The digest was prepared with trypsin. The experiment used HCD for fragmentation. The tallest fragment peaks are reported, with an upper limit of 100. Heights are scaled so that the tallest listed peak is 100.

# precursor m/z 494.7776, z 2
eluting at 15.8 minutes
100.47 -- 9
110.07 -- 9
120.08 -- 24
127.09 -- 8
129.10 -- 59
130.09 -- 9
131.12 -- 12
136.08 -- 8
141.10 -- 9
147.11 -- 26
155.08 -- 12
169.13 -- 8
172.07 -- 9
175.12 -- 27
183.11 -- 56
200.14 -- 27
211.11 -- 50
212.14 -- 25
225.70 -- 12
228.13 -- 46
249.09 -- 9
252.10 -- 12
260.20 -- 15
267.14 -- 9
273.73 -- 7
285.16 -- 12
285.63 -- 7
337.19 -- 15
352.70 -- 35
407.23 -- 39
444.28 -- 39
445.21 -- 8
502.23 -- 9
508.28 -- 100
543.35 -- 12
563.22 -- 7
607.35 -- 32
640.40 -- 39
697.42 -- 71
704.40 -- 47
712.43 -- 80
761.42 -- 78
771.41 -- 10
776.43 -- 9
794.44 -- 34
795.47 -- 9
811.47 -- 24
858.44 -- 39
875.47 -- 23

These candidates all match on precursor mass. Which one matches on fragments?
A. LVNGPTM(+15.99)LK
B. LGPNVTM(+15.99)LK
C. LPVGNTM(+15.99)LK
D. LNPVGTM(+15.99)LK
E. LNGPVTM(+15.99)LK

The peptide is LNGPVTM(+15.99)LK (E). Matches (b and y ions) = 5 for A, 6 for B, 5 for C, 7 for D and 11 for E.

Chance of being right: 99%
Matched peaks:
GP-CO internal 127.09
y1-H2O+ 129.10
y1-NH3+ 130.09
y1+ 147.11
GP internal 155.08
NG internal 172.07
a2+ 200.14
b2-NH3+ 211.11
b2+ 228.13
TM(+15.99) internal 249.09
y2+ 260.20
b3-H2O+ 267.14
b3+ 285.16
y6++ 352.70
y3+ 407.23
y4-CH4SO+ 444.28
PVTM(+15.99) internal 445.21
y4+ 508.28
y5-CH4SO+ 543.35
y5+ 607.35
y6-CH4SO+ 640.40
y7-CH4SO+ 697.42
y6+ 704.40
y7+ 761.42
y8-CH4SO+ 811.47
y8-NH3+ 858.44
y8+ 875.47